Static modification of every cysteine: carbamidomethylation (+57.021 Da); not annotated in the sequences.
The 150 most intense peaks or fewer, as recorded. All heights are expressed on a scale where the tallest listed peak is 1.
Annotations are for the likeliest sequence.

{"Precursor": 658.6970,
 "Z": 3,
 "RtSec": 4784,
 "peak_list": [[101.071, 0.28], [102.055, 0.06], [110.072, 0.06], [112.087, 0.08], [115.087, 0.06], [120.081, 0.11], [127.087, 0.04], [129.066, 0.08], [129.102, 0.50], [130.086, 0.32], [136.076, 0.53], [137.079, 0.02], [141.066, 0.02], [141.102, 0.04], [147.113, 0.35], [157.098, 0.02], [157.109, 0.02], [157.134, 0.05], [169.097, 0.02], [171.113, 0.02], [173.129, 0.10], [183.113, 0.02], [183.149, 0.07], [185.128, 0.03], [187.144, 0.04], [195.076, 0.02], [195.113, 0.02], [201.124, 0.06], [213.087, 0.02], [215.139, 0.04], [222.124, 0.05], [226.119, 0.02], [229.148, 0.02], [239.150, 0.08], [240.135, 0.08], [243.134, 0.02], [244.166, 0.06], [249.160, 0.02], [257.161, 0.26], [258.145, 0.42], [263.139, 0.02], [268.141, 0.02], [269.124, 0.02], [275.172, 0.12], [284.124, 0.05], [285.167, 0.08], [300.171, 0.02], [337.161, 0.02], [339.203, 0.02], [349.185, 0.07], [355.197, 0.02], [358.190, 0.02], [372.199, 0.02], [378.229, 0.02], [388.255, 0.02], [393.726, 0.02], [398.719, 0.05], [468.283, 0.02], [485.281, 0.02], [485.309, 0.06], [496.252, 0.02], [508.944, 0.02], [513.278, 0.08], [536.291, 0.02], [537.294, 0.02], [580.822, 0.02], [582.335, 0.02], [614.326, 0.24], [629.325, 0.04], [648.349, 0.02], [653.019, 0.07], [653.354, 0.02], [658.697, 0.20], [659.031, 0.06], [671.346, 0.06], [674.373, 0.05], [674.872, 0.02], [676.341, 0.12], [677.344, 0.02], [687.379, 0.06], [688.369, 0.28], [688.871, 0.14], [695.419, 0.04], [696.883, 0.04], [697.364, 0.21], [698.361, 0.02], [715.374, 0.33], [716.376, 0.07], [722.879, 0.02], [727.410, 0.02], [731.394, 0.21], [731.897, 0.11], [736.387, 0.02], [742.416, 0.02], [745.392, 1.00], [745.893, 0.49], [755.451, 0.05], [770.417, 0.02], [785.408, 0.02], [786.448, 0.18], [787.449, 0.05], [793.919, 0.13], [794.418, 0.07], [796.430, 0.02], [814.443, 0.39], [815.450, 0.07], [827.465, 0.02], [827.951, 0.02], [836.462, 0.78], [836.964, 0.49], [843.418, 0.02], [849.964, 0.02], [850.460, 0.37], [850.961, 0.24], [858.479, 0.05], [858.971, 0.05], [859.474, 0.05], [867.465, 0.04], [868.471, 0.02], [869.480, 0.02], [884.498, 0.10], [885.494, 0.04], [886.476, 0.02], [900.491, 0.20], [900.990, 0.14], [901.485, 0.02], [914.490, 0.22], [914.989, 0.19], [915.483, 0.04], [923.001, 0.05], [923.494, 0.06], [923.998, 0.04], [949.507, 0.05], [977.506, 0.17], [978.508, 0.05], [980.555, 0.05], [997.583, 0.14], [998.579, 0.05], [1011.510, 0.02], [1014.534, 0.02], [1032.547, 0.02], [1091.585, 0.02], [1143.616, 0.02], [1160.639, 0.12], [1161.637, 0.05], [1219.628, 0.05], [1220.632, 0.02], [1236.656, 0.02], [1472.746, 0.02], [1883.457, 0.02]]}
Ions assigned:
m/z 147.113: y1 +K
m/z 275.172: y2 +Q
m/z 388.255: y3 +L
m/z 485.309: y4 +P
m/z 755.451: y6 +RN
m/z 378.229: y6++
m/z 884.498: y7 +E
m/z 997.583: y8 +L
m/z 1160.639: y9 +Y
m/z 580.822: y9++
m/z 129.066: b2 +GA
m/z 285.167: b3 +R
m/z 372.199: b4 +S
m/z 485.281: b5 +L
m/z 614.326: b6 +E
m/z 715.374: b7 +T
m/z 358.190: b7++
m/z 814.443: b8 +V
m/z 977.506: b9 +Y
m/z 1219.628: b11 +LE
m/z 688.369: b12++ +R
m/z 745.392: b13++ +N
m/z 793.919: b14++ +P
m/z 850.460: b15++ +L
m/z 914.490: b16++ +Q
m/z 129.102: y1-H2O
m/z 130.086: y1-NH3
m/z 257.161: y2-H2O
m/z 258.145: y2-NH3
m/z 468.283: y4-NH3
m/z 867.465: y7-NH3
m/z 980.555: y8-NH3
m/z 1143.616: y9-NH3
m/z 836.462: y14-H2O++
m/z 268.141: b3-NH3
m/z 697.364: b7-H2O
m/z 349.185: b7-H2O++
m/z 796.430: b8-H2O
m/z 398.719: b8-H2O++
m/z 1472.746: b13-NH3
m/z 736.387: b13-H2O++
m/z 785.408: b14-NH3++
m/z 101.071: a2
m/z 687.379: a7
m/z 786.448: a8
m/z 949.507: a9
m/z 653.019: prec-NH3+++
m/z 658.697: prec+++
m/z 173.129: SL-CO internal
m/z 183.113: SL-H2O internal
m/z 201.124: SL internal
m/z 215.139: LE-CO internal
m/z 243.134: LE internal
m/z 263.139: VY internal
m/z 339.203: PLQ internal
m/z 513.278: LERN internal
m/z 102.055: imm. E
m/z 112.087: imm. R-NH3
m/z 136.076: imm. Y
m/z 137.079: imm. Y 13C
m/z 653.354: prec-NH3+++ 13C
m/z 659.031: prec+++ 13C
m/z 688.871: b12++ 13C
m/z 698.361: b7-H2O 13C
m/z 716.376: b7 13C
m/z 745.893: b13++ 13C
m/z 787.449: a8 13C
m/z 794.418: b14++ 13C
m/z 815.450: b8 13C
m/z 836.964: y14-H2O++ 13C
m/z 850.961: b15++ 13C
m/z 868.471: y7-NH3 13C
m/z 885.494: y7 13C
m/z 914.989: b16++ 13C
m/z 915.483: b16++ 13C2
m/z 978.508: b9 13C
m/z 998.579: y8 13C
m/z 1161.637: y9 13C
m/z 1220.632: b11 13C
Best candidate: GARSLETVYLERNPLQK, 99%
Error: -0.1 ppm | Explained intensity: 79% | Bond coverage: 15 of 16 | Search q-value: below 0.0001 | Protein: Protein phosphatase 1 regulatory subunit 7 (Ppp1r7, Q3UM45) | Position in protein: 320-336 | Species: Mus musculus | Observed mass: 1973.069 Da | Stretches of unproven order: G1-A2

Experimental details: Species of origin: Mus musculus. Conditions of this sample: fraction: SAX fraction pH 11. Protease: trypsin. Fragmentation by HCD.